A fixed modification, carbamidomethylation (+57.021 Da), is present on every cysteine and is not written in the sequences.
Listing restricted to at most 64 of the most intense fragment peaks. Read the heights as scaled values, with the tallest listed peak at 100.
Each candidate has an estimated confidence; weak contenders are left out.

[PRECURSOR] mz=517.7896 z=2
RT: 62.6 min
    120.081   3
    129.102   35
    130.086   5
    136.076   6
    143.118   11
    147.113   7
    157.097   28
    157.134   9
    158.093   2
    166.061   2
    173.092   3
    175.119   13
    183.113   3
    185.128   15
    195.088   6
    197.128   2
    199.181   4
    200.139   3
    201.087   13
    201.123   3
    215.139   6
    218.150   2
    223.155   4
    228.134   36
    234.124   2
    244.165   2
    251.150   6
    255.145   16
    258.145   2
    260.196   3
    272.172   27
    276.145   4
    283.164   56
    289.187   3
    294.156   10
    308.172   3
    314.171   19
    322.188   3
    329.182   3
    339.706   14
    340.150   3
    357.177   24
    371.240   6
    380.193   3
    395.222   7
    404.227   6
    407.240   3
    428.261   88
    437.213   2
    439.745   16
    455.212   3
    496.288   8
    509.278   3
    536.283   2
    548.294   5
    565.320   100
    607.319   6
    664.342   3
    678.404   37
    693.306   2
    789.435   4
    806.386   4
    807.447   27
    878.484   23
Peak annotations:
129.102 → a1
157.097 → b1
158.093 → y1-NH3
173.092 → AE-CO internal
175.119 → y1
195.088 → HG internal
197.128 → VP internal
200.139 → a2
201.087 → AE internal
223.155 → IH-CO internal
228.134 → b2
251.150 → IH internal
255.145 → y2-NH3
272.172 → y2
283.164 → y5++
294.156 → HGV internal
308.172 → IHG internal
314.171 → AEI internal
329.182 → a3
339.706 → y6++
357.177 → b3
371.240 → y3
380.193 → EIH internal
395.222 → y7-H2O++
404.227 → y7++
407.240 → IHGV internal
428.261 → y4
437.213 → EIHG internal
439.745 → y8++
509.278 → p-NH3++
548.294 → y5-NH3
565.320 → y5
607.319 → b5
664.342 → b6
678.404 → y6
789.435 → y7-H2O
807.447 → y7
878.484 → y8
Best candidate: [Carbamyl]-LAEIHGVPR, 99%
Chemical formula: C45H75N15O13 | Theoretical neutral mass: 1033.5669 Da | Precursor mass error: -2.2 ppm | Explained intensity: 85% | Bonds covered: 8 of 8 | Protein: Dihydropyrimidinase-related protein 4 (DPYSL4, O14531) | Residues: 488-496 | Observed mass: 1033.565 Da | Residues whose order the peaks leave open: none

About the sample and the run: Sample species: Homo sapiens. Experimental condition: clinical group: histologically normal; time: fetal; material: brain; extract: basic reversed-phase peptide fractionation; method: basic reversed-phase fractionation, LTQ Orbitrap Elite; fraction: 05. Peptides were produced with trypsin as the protease. Note that fragmentation was by HCD.